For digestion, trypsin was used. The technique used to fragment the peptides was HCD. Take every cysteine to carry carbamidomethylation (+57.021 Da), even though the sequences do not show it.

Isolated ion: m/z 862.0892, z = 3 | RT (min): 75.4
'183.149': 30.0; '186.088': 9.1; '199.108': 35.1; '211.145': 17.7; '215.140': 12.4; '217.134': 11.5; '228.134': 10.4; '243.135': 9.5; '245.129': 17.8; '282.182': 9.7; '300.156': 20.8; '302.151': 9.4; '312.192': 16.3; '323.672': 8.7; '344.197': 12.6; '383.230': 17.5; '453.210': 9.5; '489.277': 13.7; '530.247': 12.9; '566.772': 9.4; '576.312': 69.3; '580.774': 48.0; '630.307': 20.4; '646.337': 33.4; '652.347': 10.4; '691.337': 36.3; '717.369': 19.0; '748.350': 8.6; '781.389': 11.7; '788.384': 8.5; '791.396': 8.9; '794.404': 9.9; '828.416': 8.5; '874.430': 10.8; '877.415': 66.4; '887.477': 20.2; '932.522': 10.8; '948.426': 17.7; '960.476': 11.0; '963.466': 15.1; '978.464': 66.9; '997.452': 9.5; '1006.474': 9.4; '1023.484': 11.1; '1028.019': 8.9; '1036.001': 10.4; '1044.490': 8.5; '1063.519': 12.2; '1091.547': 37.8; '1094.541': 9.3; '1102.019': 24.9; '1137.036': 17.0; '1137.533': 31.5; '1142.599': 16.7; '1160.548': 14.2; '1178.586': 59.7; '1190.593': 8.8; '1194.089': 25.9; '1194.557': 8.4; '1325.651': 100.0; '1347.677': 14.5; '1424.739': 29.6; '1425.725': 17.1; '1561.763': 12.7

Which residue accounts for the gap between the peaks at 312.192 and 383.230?
It works out to 71.038, which fits alanine (A) (residue mass 71.037).

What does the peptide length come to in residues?
A total of 23 residues.

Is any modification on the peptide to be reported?
None to report.

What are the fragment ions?
1325.651 [y12], 576.312 [y6], 978.464 [y9], 877.415 [y8], 1178.586 [y11], 580.774 [b10++], 1091.547 [y10], 691.337 [y7], 199.108 [b2], 1137.533 [y20++ 13C], 183.149 [int. PI-CO], 1424.739 [y13], 630.307 [b11++], 211.145 [int. PI], 383.230 [b4], 1137.036 [y20++], 312.192 [b3], 1160.548 [b10], 489.277 [y5], 1561.763 [y14], 344.197 [y3-NH3], 215.140 [int. LT], 781.389 [y14++], 1023.484 [b9], 282.182 [int. PIA], 453.210 [int. SEHV], 186.088 [int. AN], 1044.490 [y18++]

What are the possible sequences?
* TPIANYFSEHVFSLTWDSGASVR - 0.99